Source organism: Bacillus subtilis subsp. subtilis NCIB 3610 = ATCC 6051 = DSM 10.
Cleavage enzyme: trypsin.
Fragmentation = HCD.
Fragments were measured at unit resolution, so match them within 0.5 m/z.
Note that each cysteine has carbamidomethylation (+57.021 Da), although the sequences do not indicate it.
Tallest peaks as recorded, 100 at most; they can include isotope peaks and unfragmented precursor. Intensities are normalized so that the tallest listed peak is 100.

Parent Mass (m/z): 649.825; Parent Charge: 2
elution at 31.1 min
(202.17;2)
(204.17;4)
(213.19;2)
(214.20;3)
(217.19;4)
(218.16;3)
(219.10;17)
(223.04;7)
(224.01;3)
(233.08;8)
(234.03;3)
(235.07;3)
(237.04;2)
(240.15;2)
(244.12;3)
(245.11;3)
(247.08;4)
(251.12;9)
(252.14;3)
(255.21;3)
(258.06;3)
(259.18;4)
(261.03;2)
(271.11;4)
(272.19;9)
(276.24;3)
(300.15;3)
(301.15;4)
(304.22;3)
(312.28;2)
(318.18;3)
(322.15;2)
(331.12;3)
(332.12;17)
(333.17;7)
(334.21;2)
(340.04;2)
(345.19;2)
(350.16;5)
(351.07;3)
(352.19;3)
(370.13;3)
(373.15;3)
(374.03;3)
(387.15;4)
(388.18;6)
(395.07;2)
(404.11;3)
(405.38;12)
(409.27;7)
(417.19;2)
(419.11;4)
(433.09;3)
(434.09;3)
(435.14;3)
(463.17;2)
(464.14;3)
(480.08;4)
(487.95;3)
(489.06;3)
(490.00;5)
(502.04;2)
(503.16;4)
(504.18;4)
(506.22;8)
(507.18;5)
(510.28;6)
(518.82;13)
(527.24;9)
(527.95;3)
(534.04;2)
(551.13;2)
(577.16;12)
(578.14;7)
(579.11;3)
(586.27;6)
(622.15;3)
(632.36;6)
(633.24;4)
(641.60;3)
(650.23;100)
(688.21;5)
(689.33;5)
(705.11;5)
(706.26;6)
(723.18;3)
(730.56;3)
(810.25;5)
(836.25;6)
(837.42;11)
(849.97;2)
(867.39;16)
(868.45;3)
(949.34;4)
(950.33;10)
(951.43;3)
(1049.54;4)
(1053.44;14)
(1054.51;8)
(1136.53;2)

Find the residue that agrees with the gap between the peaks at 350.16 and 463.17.
Gap: 113.01 | Match: leucine or isoleucine (L/I) | Residue mass: 113.08

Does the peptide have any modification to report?
Negative.

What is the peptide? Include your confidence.
1. YSVLMQATSNGK | secure

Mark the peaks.
ion	m/z
b3-H2O	332.12
y4	405.38
y6	577.16
b2	251.12
b2-H2O	233.08
y5	506.22
a2	223.04
y8	836.25
b3	350.16
y9	949.34
y2	204.17
y3-NH3	301.15
y4-H2O	387.15
y3	318.18
y3-H2O	300.15
b4	463.17
a3	322.15

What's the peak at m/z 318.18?
m/z 318.18 is due to y3, that is, the last 3 residues (NGK), charge 1+.

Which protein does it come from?
Toxin YwqJ (ywqJ, P96722), residues 186 to 197.